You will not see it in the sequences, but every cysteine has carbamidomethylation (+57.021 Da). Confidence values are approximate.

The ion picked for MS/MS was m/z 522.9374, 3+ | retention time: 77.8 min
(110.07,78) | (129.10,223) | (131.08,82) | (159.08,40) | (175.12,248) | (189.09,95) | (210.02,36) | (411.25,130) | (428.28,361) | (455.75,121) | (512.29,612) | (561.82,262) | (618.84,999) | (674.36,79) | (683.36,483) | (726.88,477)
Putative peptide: GGSENVLRDEVHVR (almost certain)
Modifications: none; Elemental formula: C64H107N23O23; Matched intensity: 81%; Bonds covered: 8 of 13; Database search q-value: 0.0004; Protein match: Chaperone SurA (surA, Q88QT4); Stretches of unproven order: R8-V11, H12-V13
Peak assignments: y1 175.12, y3 411.25, y7++ 455.75, y8++ 512.29, y9++ 561.82, y10++ 618.84, y11++ 683.36, y12++ 726.88, y11-H2O++ 674.36, imm. H 110.07

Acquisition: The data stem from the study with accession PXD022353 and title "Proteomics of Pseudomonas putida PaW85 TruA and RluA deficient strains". The sample was obtained from Pseudomonas putida KT2440. Sample details: strain: PaW85 (KT2440 isogenic); material: whole cells; genotype: rluA deletion; medium: M9 glucose + casamino acids; time: mid-log phase. Protease for the digest: trypsin. The mass spectrometer used for acquisition was LTQ Orbitrap XL.